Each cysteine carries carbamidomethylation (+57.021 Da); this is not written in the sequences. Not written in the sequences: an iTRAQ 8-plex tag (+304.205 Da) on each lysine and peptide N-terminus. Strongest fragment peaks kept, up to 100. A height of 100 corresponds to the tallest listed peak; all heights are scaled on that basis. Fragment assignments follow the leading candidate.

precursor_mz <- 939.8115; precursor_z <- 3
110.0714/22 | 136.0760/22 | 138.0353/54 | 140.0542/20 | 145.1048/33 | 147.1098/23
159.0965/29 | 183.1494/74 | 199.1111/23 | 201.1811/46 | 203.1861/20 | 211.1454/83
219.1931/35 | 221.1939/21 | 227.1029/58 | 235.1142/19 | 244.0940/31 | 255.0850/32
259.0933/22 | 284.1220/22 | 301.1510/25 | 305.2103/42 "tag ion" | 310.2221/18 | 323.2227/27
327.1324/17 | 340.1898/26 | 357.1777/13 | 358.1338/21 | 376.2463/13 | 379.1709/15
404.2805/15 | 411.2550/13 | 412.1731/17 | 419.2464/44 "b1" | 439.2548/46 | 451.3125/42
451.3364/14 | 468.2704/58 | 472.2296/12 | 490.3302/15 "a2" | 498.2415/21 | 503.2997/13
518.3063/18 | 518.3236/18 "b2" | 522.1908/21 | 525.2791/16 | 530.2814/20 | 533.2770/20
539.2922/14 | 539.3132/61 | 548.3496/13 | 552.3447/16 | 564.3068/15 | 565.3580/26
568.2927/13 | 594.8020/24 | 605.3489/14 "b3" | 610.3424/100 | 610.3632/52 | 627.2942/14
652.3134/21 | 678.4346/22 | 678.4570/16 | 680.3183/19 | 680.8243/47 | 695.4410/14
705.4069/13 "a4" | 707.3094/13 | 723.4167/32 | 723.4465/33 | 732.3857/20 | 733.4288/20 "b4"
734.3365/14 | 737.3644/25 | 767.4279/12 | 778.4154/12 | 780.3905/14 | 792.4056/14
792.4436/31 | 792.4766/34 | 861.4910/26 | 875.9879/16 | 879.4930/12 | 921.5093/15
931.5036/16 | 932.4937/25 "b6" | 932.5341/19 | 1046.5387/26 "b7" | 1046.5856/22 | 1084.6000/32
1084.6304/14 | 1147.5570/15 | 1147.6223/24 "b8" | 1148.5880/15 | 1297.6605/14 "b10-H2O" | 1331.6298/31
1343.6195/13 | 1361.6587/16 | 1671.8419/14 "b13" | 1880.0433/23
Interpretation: NVSQQANTPADQLASLSLNENLVS (prob. 90%)
Molecular formula: C111[13C]7H197N34[15N]O44
Monoisotopic mass: 2816.4459 Da
Mass error: -11.8 ppm
Intensity explained: 11%
Bonds covered: 8 of 23
Protein: Polyadenylate-binding protein (Ahy_B06g086002, A0A444YWA9)
Residues: 636-659

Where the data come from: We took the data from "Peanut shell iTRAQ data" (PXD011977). Species: Arachis hypogaea. The sample: run type: fraction series; material: shell; extract: high-pH reversed-phase peptide fraction; itraq channels: mixed treatment conditions. Digestion protease: trypsin. MS instrument: TripleTOF 5600.